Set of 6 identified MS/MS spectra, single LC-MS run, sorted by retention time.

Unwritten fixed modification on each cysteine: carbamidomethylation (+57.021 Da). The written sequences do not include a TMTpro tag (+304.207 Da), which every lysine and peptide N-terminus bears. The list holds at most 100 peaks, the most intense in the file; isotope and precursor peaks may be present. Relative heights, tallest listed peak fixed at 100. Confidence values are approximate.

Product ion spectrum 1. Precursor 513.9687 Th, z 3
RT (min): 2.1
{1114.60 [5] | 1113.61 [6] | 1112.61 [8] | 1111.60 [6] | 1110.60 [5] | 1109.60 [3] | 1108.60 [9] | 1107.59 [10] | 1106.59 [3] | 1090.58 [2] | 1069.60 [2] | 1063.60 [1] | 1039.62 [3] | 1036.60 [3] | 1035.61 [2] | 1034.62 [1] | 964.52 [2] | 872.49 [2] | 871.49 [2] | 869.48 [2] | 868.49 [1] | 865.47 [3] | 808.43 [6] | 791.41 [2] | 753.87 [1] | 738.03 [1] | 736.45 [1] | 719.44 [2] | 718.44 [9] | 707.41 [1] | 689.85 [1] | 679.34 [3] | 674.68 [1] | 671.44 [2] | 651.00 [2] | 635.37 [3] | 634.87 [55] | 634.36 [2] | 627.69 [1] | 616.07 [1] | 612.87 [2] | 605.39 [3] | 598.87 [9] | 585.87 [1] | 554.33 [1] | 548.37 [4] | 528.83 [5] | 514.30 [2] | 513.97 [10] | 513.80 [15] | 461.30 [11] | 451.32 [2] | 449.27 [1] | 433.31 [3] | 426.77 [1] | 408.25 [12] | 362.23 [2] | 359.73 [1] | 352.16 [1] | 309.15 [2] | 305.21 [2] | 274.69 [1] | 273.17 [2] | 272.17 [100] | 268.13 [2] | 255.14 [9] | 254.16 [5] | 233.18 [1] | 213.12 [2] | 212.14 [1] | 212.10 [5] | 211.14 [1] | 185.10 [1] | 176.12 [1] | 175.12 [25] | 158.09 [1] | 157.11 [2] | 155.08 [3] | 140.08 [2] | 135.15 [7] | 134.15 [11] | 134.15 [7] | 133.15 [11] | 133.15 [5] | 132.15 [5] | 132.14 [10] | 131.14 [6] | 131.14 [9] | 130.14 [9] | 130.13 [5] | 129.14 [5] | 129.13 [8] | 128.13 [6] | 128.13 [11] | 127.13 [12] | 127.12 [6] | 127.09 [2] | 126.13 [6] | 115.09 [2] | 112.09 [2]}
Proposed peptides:
#1 GVPLTQRPDPR - 99%
Monoisotopic mass: 1538.8854 Da | Precursor error: -0.7 ppm | Measured neutral mass: 1538.884 Da
Peak annotations:
| m/z | ion |
|---|---|
| 175.12 | y(1) |
| 272.17 | y(2) |
| 362.23 | b(1) |
| 461.30 | b(2) |
| 671.44 | b(4) |
| 528.83 | b(7) 2+ |
| 634.87 | b(9) 2+ |
| 157.11 | y(1)-H2O |
| 158.09 | y(1)-NH3 |
| 254.16 | y(2)-H2O |
| 255.14 | y(2)-NH3 |
| 964.52 | y(8)-H2O |
| 1039.62 | b(7)-NH3 |
| 433.31 | a(2) |
| 513.97 | parent 3+ |
| 211.14 | int(PL) |
| 112.09 | immonium R-NH3 |
| 305.21 | whole tag |
| 126.13 | reporter |
| 127.12 | reporter |
| 127.13 | reporter |
| 128.13 | reporter |
| 128.13 | reporter |
| 129.13 | reporter |
| 129.14 | reporter |
| 130.13 | reporter |
| 130.14 | reporter |
| 131.14 | reporter |
| 131.14 | reporter |
| 132.14 | reporter |
| 132.15 | reporter |
| 133.15 | reporter |
| 133.15 | reporter |
| 134.15 | reporter |
| 134.15 | reporter |
| 135.15 | reporter |
| 176.12 | y(1) isotope |
| 273.17 | y(2) isotope |
| 514.30 | parent 3+ isotope |
| 635.37 | b(9) 2+ isotope |

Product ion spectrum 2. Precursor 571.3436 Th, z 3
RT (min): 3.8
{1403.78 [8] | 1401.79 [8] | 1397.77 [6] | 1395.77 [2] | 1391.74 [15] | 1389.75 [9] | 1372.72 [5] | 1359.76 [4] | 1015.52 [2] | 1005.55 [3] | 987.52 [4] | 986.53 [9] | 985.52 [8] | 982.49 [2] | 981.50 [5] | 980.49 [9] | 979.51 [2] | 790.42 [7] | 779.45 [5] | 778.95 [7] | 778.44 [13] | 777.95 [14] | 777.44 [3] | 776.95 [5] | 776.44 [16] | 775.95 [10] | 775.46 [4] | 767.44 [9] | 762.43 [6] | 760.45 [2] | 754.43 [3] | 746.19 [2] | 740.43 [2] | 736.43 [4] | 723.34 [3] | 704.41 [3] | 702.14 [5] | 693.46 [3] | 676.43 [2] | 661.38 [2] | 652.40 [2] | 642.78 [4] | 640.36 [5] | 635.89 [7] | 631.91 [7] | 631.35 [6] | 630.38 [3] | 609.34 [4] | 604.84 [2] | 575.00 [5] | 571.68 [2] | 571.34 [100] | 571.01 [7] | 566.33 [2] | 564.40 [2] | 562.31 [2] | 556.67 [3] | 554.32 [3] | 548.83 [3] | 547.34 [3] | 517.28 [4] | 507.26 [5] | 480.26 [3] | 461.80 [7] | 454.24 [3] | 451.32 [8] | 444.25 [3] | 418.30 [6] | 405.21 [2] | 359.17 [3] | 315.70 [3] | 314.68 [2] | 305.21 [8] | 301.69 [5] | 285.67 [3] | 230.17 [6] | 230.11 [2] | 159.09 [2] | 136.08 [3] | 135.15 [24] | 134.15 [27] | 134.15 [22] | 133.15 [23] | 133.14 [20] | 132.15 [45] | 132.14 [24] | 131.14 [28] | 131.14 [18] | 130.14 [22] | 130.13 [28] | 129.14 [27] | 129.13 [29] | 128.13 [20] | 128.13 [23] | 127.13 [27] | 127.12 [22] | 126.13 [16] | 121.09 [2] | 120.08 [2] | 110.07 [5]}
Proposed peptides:
#1 LENELRTTK - 90%
Monoisotopic mass: 1711.0125 Da | Precursor error: -2.1 ppm | Measured neutral mass: 1711.009 Da
Peak annotations:
| m/z | ion |
|---|---|
| 451.32 | y(1) |
| 461.80 | y(5) 2+ |
| 418.30 | b(1) |
| 547.34 | b(2) |
| 661.38 | b(3) |
| 790.42 | b(4) |
| 631.35 | b(8) 2+ |
| 762.43 | a(4) |
| 571.34 | parent 3+ |
| 305.21 | whole tag |
| 126.13 | reporter |
| 127.12 | reporter |
| 127.13 | reporter |
| 128.13 | reporter |
| 128.13 | reporter |
| 129.13 | reporter |
| 129.14 | reporter |
| 130.13 | reporter |
| 130.14 | reporter |
| 131.14 | reporter |
| 131.14 | reporter |
| 132.14 | reporter |
| 132.15 | reporter |
| 133.14 | reporter |
| 133.15 | reporter |
| 134.15 | reporter |
| 134.15 | reporter |
| 135.15 | reporter |
| 571.68 | parent 3+ isotope |

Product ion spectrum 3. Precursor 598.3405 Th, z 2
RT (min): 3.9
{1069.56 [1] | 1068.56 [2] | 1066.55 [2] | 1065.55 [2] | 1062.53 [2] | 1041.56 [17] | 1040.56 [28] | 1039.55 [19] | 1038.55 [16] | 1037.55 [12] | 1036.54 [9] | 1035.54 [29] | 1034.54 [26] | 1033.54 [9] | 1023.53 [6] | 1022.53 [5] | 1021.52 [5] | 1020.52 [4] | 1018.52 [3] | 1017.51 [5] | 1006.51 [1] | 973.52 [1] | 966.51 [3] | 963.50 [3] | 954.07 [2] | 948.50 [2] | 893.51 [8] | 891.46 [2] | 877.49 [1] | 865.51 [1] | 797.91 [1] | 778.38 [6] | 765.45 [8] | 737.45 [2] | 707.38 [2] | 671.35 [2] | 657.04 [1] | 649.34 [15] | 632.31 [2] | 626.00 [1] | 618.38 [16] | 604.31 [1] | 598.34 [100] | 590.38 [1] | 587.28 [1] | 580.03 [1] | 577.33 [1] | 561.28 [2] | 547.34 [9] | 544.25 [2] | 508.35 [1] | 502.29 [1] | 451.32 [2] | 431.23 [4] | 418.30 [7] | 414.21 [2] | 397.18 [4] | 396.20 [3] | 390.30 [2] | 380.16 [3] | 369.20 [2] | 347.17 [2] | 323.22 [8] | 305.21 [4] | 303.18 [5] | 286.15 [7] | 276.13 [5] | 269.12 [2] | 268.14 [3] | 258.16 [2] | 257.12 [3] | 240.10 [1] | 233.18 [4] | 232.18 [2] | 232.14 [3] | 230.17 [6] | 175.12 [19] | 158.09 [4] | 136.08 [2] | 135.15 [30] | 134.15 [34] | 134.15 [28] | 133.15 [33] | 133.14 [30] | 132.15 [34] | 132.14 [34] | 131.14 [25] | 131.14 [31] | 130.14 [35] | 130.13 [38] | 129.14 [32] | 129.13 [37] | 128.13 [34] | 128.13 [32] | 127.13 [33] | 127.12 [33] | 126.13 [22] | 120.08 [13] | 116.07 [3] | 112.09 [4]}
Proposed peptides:
#1 LEAFQQR - 99%
Monoisotopic mass: 1194.6682 Da | Precursor error: -1.4 ppm | Measured neutral mass: 1194.666 Da
Peak annotations:
| m/z | ion |
|---|---|
| 175.12 | y(1) |
| 303.18 | y(2) |
| 431.23 | y(3) |
| 649.34 | y(5) |
| 778.38 | y(6) |
| 418.30 | b(1) |
| 547.34 | b(2) |
| 618.38 | b(3) |
| 765.45 | b(4) |
| 893.51 | b(5) |
| 158.09 | y(1)-NH3 |
| 286.15 | y(2)-NH3 |
| 414.21 | y(3)-NH3 |
| 561.28 | y(4)-NH3 |
| 632.31 | y(5)-NH3 |
| 390.30 | a(1) |
| 590.38 | a(3) |
| 737.45 | a(4) |
| 865.51 | a(5) |
| 598.34 | parent 2+ |
| 347.17 | int(AFQ) |
| 112.09 | immonium R-NH3 |
| 120.08 | immonium F |
| 305.21 | whole tag |
| 126.13 | reporter |
| 127.12 | reporter |
| 127.13 | reporter |
| 128.13 | reporter |
| 128.13 | reporter |
| 129.13 | reporter |
| 129.14 | reporter |
| 130.13 | reporter |
| 130.14 | reporter |
| 131.14 | reporter |
| 131.14 | reporter |
| 132.14 | reporter |
| 132.15 | reporter |
| 133.14 | reporter |
| 133.15 | reporter |
| 134.15 | reporter |
| 134.15 | reporter |
| 135.15 | reporter |

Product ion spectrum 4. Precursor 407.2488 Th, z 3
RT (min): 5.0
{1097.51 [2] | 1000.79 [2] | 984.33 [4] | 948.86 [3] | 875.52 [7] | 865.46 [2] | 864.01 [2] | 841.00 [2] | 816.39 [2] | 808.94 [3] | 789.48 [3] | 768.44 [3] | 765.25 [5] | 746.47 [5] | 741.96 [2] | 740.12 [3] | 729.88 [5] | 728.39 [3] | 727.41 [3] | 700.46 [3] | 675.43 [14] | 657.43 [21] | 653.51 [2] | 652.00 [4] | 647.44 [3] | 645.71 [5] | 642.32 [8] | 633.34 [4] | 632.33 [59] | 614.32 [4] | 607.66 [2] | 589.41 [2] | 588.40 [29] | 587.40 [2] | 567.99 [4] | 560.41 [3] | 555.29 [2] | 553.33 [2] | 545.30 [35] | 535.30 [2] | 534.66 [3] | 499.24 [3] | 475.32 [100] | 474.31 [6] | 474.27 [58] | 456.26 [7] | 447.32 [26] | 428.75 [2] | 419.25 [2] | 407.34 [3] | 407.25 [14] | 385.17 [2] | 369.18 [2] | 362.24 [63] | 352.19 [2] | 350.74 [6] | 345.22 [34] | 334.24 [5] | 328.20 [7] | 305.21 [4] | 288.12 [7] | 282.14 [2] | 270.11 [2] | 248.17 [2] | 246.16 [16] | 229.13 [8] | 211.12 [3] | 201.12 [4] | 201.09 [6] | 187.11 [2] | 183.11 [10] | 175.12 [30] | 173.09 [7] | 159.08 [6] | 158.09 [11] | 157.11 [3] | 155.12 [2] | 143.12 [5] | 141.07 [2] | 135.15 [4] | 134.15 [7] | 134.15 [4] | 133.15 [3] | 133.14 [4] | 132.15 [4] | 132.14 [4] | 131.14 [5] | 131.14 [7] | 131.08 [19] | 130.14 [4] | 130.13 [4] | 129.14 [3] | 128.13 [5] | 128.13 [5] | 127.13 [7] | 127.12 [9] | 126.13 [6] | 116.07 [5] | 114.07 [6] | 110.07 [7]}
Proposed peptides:
#1 GLLSAEVAR - 99%
Monoisotopic mass: 1218.7257 Da | Precursor error: -0.9 ppm | Measured neutral mass: 1218.725 Da
Peak annotations:
| m/z | ion |
|---|---|
| 175.12 | y(1) |
| 246.16 | y(2) |
| 345.22 | y(3) |
| 474.27 | y(4) |
| 545.30 | y(5) |
| 632.33 | y(6) |
| 362.24 | b(1) |
| 475.32 | b(2) |
| 588.40 | b(3) |
| 675.43 | b(4) |
| 746.47 | b(5) |
| 875.52 | b(6) |
| 157.11 | y(1)-H2O |
| 158.09 | y(1)-NH3 |
| 229.13 | y(2)-NH3 |
| 328.20 | y(3)-NH3 |
| 456.26 | y(4)-H2O |
| 614.32 | y(6)-H2O |
| 727.41 | y(7)-H2O |
| 728.39 | y(7)-NH3 |
| 657.43 | b(4)-H2O |
| 334.24 | a(1) |
| 447.32 | a(2) |
| 560.41 | a(3) |
| 647.44 | a(4) |
| 407.25 | parent 3+ |
| 131.08 | int(SA-CO) |
| 141.07 | int(SA-H2O) |
| 159.08 | int(SA) |
| 173.09 | int(AE-CO) |
| 183.11 | int(LS-H2O) |
| 201.09 | int(AE) |
| 201.12 | int(LS) |
| 270.11 | int(SAE-H2O) |
| 288.12 | int(SAE) |
| 305.21 | whole tag |
| 126.13 | reporter |
| 127.12 | reporter |
| 127.13 | reporter |
| 128.13 | reporter |
| 128.13 | reporter |
| 129.14 | reporter |
| 130.13 | reporter |
| 130.14 | reporter |
| 131.14 | reporter |
| 131.14 | reporter |
| 132.14 | reporter |
| 132.15 | reporter |
| 133.14 | reporter |
| 133.15 | reporter |
| 134.15 | reporter |
| 134.15 | reporter |
| 135.15 | reporter |
| 589.41 | b(3) isotope |
| 633.34 | y(6) isotope |

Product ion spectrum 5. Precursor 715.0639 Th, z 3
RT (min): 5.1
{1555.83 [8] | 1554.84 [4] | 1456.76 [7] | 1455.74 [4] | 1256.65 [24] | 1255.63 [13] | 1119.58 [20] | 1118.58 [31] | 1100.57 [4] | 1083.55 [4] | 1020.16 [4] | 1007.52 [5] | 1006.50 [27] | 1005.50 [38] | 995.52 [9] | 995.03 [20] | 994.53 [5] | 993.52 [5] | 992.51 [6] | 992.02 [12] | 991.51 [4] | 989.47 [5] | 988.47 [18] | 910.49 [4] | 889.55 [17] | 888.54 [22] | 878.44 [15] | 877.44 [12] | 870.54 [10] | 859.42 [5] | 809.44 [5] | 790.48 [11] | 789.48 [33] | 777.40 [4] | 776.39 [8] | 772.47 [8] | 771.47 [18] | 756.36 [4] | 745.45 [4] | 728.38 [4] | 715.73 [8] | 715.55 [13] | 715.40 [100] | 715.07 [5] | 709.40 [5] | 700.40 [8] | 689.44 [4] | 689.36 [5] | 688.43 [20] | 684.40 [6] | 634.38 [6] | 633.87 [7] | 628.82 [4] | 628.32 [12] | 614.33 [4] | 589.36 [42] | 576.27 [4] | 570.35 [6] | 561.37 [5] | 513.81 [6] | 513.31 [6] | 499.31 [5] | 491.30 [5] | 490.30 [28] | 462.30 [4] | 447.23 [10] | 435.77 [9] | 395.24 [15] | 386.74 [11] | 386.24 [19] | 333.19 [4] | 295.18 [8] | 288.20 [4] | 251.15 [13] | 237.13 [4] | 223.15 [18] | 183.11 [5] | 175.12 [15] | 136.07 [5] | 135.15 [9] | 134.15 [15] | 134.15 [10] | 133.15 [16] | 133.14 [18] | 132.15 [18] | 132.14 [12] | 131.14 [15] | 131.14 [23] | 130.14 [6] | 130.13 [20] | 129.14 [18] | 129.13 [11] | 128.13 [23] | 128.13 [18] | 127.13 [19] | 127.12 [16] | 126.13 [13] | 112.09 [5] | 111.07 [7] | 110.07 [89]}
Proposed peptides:
#1 GQVVTVHLQTSLENGTR - 99%
Monoisotopic mass: 2142.1718 Da | Precursor error: -0.9 ppm | Measured neutral mass: 2142.170 Da
Peak annotations:
| m/z | ion |
|---|---|
| 175.12 | y(1) |
| 333.19 | y(3) |
| 447.23 | y(4) |
| 576.27 | y(5) |
| 689.36 | y(6) |
| 776.39 | y(7) |
| 877.44 | y(8) |
| 1005.50 | y(9) |
| 1118.58 | y(10) |
| 1255.63 | y(11) |
| 628.32 | y(11) 2+ |
| 1455.74 | y(13) |
| 728.38 | y(13) 2+ |
| 1554.84 | y(14) |
| 490.30 | b(2) |
| 589.36 | b(3) |
| 688.43 | b(4) |
| 789.48 | b(5) |
| 888.54 | b(6) |
| 513.31 | b(7) 2+ |
| 633.87 | b(9) 2+ |
| 684.40 | b(10) 2+ |
| 859.42 | y(8)-H2O |
| 988.47 | y(9)-NH3 |
| 1100.57 | y(10)-H2O |
| 771.47 | b(5)-H2O |
| 870.54 | b(6)-H2O |
| 462.30 | a(2) |
| 561.37 | a(3) |
| 223.15 | int(HL-CO) |
| 237.13 | int(VH) |
| 251.15 | int(HL) |
| 110.07 | immonium H |
| 112.09 | immonium R-NH3 |
| 126.13 | reporter |
| 127.12 | reporter |
| 127.13 | reporter |
| 128.13 | reporter |
| 128.13 | reporter |
| 129.13 | reporter |
| 129.14 | reporter |
| 130.13 | reporter |
| 130.14 | reporter |
| 131.14 | reporter |
| 131.14 | reporter |
| 132.14 | reporter |
| 132.15 | reporter |
| 133.14 | reporter |
| 133.15 | reporter |
| 134.15 | reporter |
| 134.15 | reporter |
| 135.15 | reporter |
| 111.07 | immonium H isotope |
| 491.30 | b(2) isotope |
| 513.81 | b(7) 2+ isotope |
| 634.38 | b(9) 2+ isotope |
| 772.47 | b(5)-H2O isotope |
| 790.48 | b(5) isotope |
| 889.55 | b(6) isotope |
| 989.47 | y(9)-NH3 isotope |
| 1006.50 | y(9) isotope |
| 1119.58 | y(10) isotope |
| 1456.76 | y(13) isotope |

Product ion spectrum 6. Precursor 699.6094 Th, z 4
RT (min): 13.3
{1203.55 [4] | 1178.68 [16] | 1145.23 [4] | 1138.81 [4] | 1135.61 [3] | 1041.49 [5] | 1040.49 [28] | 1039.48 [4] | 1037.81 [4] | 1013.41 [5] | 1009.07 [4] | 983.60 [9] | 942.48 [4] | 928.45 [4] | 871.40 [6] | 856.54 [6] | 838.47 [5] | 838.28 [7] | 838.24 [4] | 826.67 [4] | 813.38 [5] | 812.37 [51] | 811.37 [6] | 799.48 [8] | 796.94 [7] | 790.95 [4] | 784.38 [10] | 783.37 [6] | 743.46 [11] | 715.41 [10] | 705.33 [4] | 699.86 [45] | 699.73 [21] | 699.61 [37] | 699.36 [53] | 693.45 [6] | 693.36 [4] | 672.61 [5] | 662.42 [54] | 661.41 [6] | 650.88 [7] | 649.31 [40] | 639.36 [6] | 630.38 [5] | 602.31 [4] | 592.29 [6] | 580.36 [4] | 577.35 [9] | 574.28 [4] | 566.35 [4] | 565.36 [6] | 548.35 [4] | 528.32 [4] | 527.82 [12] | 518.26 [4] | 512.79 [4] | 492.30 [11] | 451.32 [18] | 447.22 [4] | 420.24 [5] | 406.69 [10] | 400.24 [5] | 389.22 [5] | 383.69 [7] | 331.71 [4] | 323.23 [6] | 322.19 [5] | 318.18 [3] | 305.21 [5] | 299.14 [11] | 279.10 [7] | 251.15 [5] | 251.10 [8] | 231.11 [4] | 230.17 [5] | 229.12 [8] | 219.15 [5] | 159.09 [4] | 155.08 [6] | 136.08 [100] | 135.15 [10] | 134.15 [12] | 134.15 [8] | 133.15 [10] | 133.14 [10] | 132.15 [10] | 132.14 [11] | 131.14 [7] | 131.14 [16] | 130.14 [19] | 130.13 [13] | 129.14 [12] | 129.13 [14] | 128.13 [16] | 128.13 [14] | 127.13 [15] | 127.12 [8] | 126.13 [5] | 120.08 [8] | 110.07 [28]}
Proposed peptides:
#1 DGDGYIDYYEFVAALHPNK - 99%
Monoisotopic mass: 2794.4099 Da | Precursor error: -0.5 ppm | Measured neutral mass: 2794.408 Da
Peak annotations:
| m/z | ion |
|---|---|
| 451.32 | y(1) |
| 565.36 | y(2) |
| 662.42 | y(3) |
| 331.71 | y(3) 2+ |
| 799.48 | y(4) |
| 400.24 | y(4) 2+ |
| 983.60 | y(6) |
| 492.30 | y(6) 2+ |
| 527.82 | y(7) 2+ |
| 577.35 | y(8) 2+ |
| 650.88 | y(9) 2+ |
| 715.41 | y(10) 2+ |
| 796.94 | y(11) 2+ |
| 420.24 | b(1) |
| 592.29 | b(3) |
| 649.31 | b(4) |
| 812.37 | b(5) |
| 1040.49 | b(7) |
| 1203.55 | b(8) |
| 574.28 | b(3)-H2O |
| 784.38 | a(5) |
| 699.61 | parent 4+ |
| 229.12 | int(ID) |
| 251.10 | int(DY-CO) |
| 251.15 | int(LH) |
| 279.10 | int(DY) |
| 318.18 | int(FVA) |
| 322.19 | int(ALH) |
| 389.22 | int(FVAA) |
| 447.22 | int(EFVA) |
| 110.07 | immonium H |
| 120.08 | immonium F |
| 136.08 | immonium Y |
| 305.21 | whole tag |
| 126.13 | reporter |
| 127.12 | reporter |
| 127.13 | reporter |
| 128.13 | reporter |
| 128.13 | reporter |
| 129.13 | reporter |
| 129.14 | reporter |
| 130.13 | reporter |
| 130.14 | reporter |
| 131.14 | reporter |
| 131.14 | reporter |
| 132.14 | reporter |
| 132.15 | reporter |
| 133.14 | reporter |
| 133.15 | reporter |
| 134.15 | reporter |
| 134.15 | reporter |
| 135.15 | reporter |
| 528.32 | y(7) 2+ isotope |
| 699.86 | parent 4+ isotope |
| 813.38 | b(5) isotope |
| 1041.49 | b(7) isotope |

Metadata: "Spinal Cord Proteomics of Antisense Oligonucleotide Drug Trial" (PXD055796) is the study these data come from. Taxonomy: Homo sapiens. Conditions of this sample: run type: fraction series; material: spinal cord tissue; extract: high-pH reversed-phase peptide fraction; fraction: 86. The sample was digested using trypsin. How were the spectra acquired? On Orbitrap Astral, using HCD.